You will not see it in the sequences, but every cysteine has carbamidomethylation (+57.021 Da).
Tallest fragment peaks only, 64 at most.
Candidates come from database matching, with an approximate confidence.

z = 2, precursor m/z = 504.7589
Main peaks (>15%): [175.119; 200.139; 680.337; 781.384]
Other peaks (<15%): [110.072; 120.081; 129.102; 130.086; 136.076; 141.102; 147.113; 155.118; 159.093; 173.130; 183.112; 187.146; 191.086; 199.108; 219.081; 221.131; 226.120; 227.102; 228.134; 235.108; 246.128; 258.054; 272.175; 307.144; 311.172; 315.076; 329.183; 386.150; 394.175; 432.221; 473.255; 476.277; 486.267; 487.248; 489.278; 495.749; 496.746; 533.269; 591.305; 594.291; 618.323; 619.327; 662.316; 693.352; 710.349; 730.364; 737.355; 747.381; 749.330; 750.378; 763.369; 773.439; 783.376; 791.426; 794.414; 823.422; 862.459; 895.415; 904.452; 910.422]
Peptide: NITFTQER
Estimated confidence: 0.99
Other candidates: -
Theoretical neutral mass: 1007.5036 Da
Explained intensity: 52%
Bond coverage: 5 of 7
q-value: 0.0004
Organism: Scophthalmus maximus
Neutral mass: 1007.503 Da
Stretches of unproven order: N1-I2, Q6-E7
Peak identities: imm F (120.081); y1+ (175.119); a2+ (200.139); b2+ (228.134); b3-H2O+ (311.172); b3+ (329.183); y3+ (432.221); parent-H2O++ (495.749); y4+ (533.269); y5+ (680.337); y6-H2O+ (763.369); y6+ (781.384)

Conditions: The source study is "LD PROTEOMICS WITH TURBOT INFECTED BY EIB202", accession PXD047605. The sample was sourced from Scophthalmus maximus. Turbot were injected intraperitoneally with PBS, live Edwardsiella piscicida EIB202, or inactivated EIB202 to test how immune stimulation changes the liver lipid droplet proteome. Liver lipid droplets were isolated 48 hours after injection and analysed by label-free quantitative proteomics. Sample conditions: material: liver lipid droplets; time: 48 hours post-injection; treatment: PBS injection (control). Enzymatic digestion was performed using trypsin. Spectra were recorded on Q Exactive HF using HCD fragmentation.